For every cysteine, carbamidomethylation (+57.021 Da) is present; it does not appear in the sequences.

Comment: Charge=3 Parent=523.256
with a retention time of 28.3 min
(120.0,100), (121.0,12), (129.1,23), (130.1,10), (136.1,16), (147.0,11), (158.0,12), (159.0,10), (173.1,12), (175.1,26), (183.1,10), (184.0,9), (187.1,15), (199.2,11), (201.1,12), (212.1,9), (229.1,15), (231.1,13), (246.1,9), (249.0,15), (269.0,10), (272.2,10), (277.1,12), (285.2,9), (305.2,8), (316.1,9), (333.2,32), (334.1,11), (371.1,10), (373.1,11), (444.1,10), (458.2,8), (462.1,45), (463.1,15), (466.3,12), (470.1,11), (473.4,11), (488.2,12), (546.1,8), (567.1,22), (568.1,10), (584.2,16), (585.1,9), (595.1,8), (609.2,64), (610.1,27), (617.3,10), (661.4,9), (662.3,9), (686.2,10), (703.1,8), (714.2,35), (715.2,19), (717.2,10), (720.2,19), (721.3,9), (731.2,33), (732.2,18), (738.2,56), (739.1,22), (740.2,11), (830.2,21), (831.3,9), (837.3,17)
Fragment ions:
mz,ion
175.1,y1
246.1,y2
333.2,y3
462.1,y4
609.2,y5
305.2,y5++
738.2,y6
837.3,y7
584.2,b6
731.2,b7
830.2,b8
158.0,y1-NH3
444.1,y4-H2O
720.2,y6-H2O
567.1,b6-NH3
120.0,Imm-F
463.1,y4 M+1
568.1,b6-NH3 M+1
610.1,y5 M+1
721.3,y6-H2O M+1
732.2,b7 M+1
739.1,y6 M+1
831.3,b8 M+1
Top candidate: NPPGFAFVEFESAR
How sure: confident
Mods: none | Calculated monoisotopic mass: 1566.7467 Da | Bonds covered: 8 of 13 | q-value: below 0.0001 | From protein: Serine/arginine-rich splicing factor x16 (x16, Q9V3V0) | Position in protein: 42-55 | Observed mass: 1566.746 Da | Order not fixed by the main ion series: N1-A6

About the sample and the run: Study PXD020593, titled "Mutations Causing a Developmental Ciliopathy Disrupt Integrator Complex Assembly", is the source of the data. The study covers Drosophila melanogaster and Homo sapiens. The sample: strain: S2. Peptides were produced with trypsin as the protease. Data acquired on Orbitrap Fusion. The fragment scans are low resolution (about ±0.5 m/z).